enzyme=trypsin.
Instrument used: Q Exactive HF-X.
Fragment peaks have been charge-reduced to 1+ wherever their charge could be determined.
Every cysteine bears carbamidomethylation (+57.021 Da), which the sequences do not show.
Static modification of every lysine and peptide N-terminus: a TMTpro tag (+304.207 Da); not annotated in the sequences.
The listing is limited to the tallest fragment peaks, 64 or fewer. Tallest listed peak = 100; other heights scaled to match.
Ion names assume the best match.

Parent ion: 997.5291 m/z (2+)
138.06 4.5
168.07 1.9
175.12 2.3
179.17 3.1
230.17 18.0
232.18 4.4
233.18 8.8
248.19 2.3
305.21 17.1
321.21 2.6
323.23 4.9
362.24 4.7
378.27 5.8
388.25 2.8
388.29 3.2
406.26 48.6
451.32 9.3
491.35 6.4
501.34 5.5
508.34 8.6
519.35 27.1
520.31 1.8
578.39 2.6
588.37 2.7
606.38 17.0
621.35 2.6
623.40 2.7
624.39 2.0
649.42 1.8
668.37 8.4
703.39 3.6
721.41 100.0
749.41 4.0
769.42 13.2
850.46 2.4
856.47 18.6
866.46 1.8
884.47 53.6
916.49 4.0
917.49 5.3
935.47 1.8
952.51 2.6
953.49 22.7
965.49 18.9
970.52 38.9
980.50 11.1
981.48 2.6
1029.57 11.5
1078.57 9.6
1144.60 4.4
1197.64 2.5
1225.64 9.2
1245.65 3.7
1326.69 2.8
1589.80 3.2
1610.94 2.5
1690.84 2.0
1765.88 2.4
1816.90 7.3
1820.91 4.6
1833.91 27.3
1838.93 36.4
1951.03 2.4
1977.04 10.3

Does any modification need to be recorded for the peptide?
Nope.

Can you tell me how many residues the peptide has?
The peptide has 13 residues.

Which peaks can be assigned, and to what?
451.32 -> y1 +K, 508.34 -> y2 +G, 668.37 -> y3 +C, 769.42 -> y4 +T, 916.49 -> y5 +F, 1029.57 -> y6 +L, 1144.60 -> y7 +D, 1245.65 -> y8 +T, 406.26 -> b1 +T, 520.31 -> b3 +GG, 621.35 -> b4 +T, 749.41 -> b5 +Q, 850.46 -> b6 +T, 965.49 -> b7 +D, 1078.57 -> b8 +L, 1225.64 -> b9 +F, 1326.69 -> b10 +T, 378.27 -> a1, 1197.64 -> a9, 305.21 -> cleaved tag

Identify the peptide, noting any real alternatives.
* TGGTQTDLFTCGK	confident

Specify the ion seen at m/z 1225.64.
The ion at m/z 1225.64 is b9, corresponding to the first 9 residues (TGGTQTDLF), charge 1+.

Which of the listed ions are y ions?
y1, y2, y3, y4, y5, y6, y7 and y8.

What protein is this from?
Transcription elongation factor (TCEA1, A0A9F2NWD5), residues 278 to 290; number of other genes with the same peptide: 1.